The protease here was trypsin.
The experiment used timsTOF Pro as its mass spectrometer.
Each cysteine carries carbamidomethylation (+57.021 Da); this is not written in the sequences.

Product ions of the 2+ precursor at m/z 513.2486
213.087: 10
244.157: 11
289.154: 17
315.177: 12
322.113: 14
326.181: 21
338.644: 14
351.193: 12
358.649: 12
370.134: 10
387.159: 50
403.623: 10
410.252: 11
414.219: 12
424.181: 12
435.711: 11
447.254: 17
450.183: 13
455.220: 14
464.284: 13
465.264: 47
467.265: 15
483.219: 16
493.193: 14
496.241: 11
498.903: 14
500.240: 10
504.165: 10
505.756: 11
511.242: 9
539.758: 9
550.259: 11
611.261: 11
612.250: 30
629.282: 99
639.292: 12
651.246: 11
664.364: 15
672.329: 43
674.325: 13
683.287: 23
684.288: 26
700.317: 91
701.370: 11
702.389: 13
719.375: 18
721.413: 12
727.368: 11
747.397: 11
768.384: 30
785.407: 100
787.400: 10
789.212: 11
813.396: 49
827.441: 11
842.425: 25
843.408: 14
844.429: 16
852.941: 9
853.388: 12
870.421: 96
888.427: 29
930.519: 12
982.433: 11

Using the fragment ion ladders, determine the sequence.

The precursor has m/z 513.2486 and charge 2+, which gives a neutral mass of 1024.483 Da.

b ladder from the N-terminus, baseline proton = 1.007:
b? 387.159: +386.152 = a gap of unknown composition
b? 500.240: +113.081 = L/I
b? 629.282: +129.042 = E
b? 700.317: +71.035 = A
b? 813.396: +113.079 = L/I
b? 870.421: +57.025 = G
Going from the last b ion to the whole peptide (MH+ minus water): 137.06 = H

That gives [386.152 Da]LEALGH; these steps do not settle the rest. L stands for leucine or isoleucine, which have the same mass.

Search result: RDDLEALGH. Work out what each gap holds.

Gap 386.152 -> RDD (386.155)
The peptide's calculated mass is 1024.494 Da.

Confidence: 99%
Fragment annotation:
326.181,y(3)
370.134,b(3)-NH3
387.159,b(3)
435.711,b(8)²⁺
483.219,b(4)-NH3
500.240,b(4)
612.250,b(5)-NH3
629.282,b(5)
683.287,b(6)-NH3
700.317,b(6)
785.407,a(7)
813.396,b(7)
842.425,a(8)
853.388,b(8)-NH3
870.421,b(8)